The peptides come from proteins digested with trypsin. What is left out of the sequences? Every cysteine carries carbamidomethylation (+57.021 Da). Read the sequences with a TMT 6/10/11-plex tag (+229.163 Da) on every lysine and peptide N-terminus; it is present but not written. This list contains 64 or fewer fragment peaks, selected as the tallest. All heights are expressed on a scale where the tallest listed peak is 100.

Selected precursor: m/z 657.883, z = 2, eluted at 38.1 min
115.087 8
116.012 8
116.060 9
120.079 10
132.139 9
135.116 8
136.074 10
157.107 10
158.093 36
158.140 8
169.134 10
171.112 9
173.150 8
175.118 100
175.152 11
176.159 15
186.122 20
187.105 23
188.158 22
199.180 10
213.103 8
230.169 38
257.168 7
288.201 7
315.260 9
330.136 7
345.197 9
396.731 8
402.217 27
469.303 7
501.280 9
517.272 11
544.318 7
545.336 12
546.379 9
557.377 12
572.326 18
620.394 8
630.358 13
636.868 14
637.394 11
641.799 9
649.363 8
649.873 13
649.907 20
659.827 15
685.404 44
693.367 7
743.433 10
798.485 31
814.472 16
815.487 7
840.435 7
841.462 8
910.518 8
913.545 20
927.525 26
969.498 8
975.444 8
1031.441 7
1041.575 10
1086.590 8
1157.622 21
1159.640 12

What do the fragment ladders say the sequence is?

Precursor neutral mass is 1313.751 Da (m/z 657.883, charge state 2+).

y ladder, starting at 19.018 for water plus a proton, read from the C-terminus:
y1 175.118: +156.100 = R
y? 517.272: +342.154 = an unread stretch
y? 630.358: +113.086 = L/I
y? 743.433: +113.075 = L/I
y? 814.472: +71.039 = A
y? 913.545: +99.073 = V
Interval from the last y ion to the full peptide (MH+): 401.21 = a gap that could be D + G, after taking off the terminal +229.16

b ions read from the N-terminal end; the starting point is a proton (1.007):
b2 402.217: +401.210 = a gap that could be D + G, after taking off the terminal +229.16
b3 501.280: +99.063 = V
b4 572.326: +71.046 = A
b5 685.404: +113.078 = L/I
b6 798.485: +113.081 = L/I
b7 927.525: +129.040 = E
b8 1041.575: +114.050 = N
From the last b ion up to MH+ less water: 255.17 = a gap that could be R + V

Joining the ladders at b 1041.575 and y 175.118: 99.07 = V

Combined: [401.210]VALLENVR. These steps give only the mass of each gap. I and L are not distinguished.

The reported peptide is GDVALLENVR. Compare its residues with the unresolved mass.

401.210 = (tmt)-GD (calculated 401.211)
Peptide mass: 1313.751 Da (calculated).

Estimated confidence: 0.99
Fragment ions:
y1-H2O: 157.107
y1-NH3: 158.093
internal VA: 171.112
y1: 175.118
whole tag: 230.169
b2: 402.217
b3: 501.280
y4: 517.272
b4: 572.326
y5: 630.358
precursor-NH3^2+: 649.363
b5: 685.404
y6: 743.433
b6: 798.485
y7: 814.472
y8: 913.545
b7: 927.525
b8: 1041.575